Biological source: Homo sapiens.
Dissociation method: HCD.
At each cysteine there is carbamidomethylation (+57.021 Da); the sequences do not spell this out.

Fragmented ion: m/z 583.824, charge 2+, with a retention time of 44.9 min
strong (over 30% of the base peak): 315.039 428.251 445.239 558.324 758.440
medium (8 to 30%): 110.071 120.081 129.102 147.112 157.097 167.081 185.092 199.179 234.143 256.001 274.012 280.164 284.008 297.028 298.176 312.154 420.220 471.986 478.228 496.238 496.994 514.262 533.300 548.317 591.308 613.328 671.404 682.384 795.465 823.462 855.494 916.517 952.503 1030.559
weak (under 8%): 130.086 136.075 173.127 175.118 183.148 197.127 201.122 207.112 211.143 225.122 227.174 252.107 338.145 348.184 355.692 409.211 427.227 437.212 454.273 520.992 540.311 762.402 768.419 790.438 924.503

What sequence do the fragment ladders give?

Precursor: m/z 583.824; charge: 2+; neutral mass: 1165.633 Da.

y ladder as read from the C-terminus, with water plus a proton (19.018) as the base:
y1 147.112: +128.094 = K
y2 234.143: +87.031 = S
y3 348.184: +114.041 = N
y4 445.239: +97.055 = P
y5 558.324: +113.085 = L/I
y6 671.404: +113.080 = L/I
y7 758.440: +87.036 = S
y8 855.494: +97.054 = P
Between the last y ion and the whole peptide (MH+): 311.15 = a gap that this step does not resolve

b ladder (N-terminus first), start = proton (1.007):
b(n) 225.122: +224.115 = a gap that this step does not resolve
b(n) 312.154: +87.032 = S
b(n) 409.211: +97.057 = P
b(n) 496.238: +87.027 = S

Combined: (224.115 Da)SPSLLPNSK. These steps give only the mass of each gap. L is written for L/I.

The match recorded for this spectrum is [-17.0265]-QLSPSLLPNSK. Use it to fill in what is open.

224.115 Da is [-17.0265]-QL, whose residues add up to 224.116.
Calculated mass 1165.634 Da; observed 1165.633 Da.

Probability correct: 99%
Annotation: 129.102 is y1-H2O | 130.086 is y1-NH3 | 147.112 is y1 | 157.097 is int. SP-CO | 167.081 is int. SP-H2O | 173.127 is int. LS-CO | 183.148 is int. LP-CO | 185.092 is int. SP | 197.127 is a2 | 199.179 is int. LL-CO | 201.122 is int. LS | 207.112 is b2-H2O | 211.143 is int. LP | 225.122 is b2 | 227.174 is int. LL | 234.143 is y2 | 280.164 is int. LSP-H2O | 298.176 is int. LSP | 312.154 is b3 | 348.184 is y3 | 409.211 is b4 | 427.227 is y4-H2O | 428.251 is y8++ | 445.239 is y4 | 478.228 is b5-H2O | 496.238 is b5 | 540.311 is y5-H2O | 558.324 is y5 | 591.308 is b6-H2O | 671.404 is y6 | 758.440 is y7 | 855.494 is y8 | 924.503 is y9-H2O